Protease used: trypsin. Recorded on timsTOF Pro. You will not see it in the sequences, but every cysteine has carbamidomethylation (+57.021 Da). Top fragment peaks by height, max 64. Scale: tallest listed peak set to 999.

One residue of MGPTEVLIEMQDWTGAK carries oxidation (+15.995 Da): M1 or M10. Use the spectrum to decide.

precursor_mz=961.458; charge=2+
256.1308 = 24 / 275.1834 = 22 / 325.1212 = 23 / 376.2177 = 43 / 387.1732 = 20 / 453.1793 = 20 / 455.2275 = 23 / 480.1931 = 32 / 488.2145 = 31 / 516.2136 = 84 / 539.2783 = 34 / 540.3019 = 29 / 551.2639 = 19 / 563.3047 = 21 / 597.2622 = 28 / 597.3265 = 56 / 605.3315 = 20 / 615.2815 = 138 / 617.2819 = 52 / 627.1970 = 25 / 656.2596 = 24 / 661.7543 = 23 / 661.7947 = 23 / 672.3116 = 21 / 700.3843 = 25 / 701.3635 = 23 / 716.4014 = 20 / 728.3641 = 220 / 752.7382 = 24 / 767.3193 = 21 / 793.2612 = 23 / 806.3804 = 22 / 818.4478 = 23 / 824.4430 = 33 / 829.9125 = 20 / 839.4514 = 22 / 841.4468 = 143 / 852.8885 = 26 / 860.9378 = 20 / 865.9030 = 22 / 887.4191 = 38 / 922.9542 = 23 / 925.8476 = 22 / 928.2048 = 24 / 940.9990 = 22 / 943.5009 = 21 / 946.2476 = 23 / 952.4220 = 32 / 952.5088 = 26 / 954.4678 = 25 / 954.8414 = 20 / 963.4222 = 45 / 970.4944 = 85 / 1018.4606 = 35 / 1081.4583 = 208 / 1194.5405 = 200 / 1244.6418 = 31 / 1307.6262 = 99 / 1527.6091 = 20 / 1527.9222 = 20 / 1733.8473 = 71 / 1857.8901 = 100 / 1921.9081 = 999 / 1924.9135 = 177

Judged by b7 at 728.3641, y9 at 1081.4583 and y10 at 1194.5405, the fit is to M10 and not to M1. The site turns out to be M10: MGPTEVLIEM(+15.99)QDWTGAK.

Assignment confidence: secure, 99%
Annotated peaks: 256.13 = internal GPT | 376.22 = y4 | 387.17 = b4 | 488.21 = a5 | 516.21 = b5 | 540.30 = internal PTEVL | 597.26 = b6-18 | 615.28 = b6 | 728.36 = b7 | 841.45 = b8 | 887.42 = y16-17^2 | 952.42 = y8 | 970.49 = b9 | 1081.46 = y9 | 1194.54 = y10 | 1307.63 = y11 | 1733.85 = y15 | 1921.91 = parent